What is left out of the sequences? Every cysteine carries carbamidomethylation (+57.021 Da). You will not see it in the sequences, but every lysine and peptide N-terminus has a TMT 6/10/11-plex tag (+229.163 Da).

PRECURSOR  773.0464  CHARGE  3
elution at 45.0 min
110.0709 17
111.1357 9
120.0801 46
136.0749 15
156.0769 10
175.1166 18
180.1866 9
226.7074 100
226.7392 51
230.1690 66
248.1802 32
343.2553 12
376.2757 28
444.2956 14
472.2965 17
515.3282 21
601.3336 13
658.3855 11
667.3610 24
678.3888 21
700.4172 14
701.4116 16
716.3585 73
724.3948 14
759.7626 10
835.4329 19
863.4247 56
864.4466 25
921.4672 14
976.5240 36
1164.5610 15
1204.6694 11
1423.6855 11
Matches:
- ELEDFLINECM[+15.9949]YAGIVR (near certain, 98%)
Mods: oxidation on M11
Chemical formula: C99[13C]4H162N23[15N]O32S2
Bonds covered: 9 of 16
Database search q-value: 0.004
Fragment annotation:
ion	m/z
b4	716.3585
whole tag	230.1690
b5	863.4247
imm(F)	120.0801
b6	976.5240
y5	515.3282
y6	678.3888
a5	835.4329
y1	175.1166
b2	472.2965
imm(Y)	136.0749
y8-CH4SO	921.4672
y4	444.2956
b3	601.3336

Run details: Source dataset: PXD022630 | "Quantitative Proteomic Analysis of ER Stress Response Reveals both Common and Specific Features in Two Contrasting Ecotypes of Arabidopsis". Sample origin: Arabidopsis thaliana. Sample details: material: whole seedlings. The digest was prepared with trypsin. Spectra were acquired by HCD fragmentation; the instrument was Q Exactive.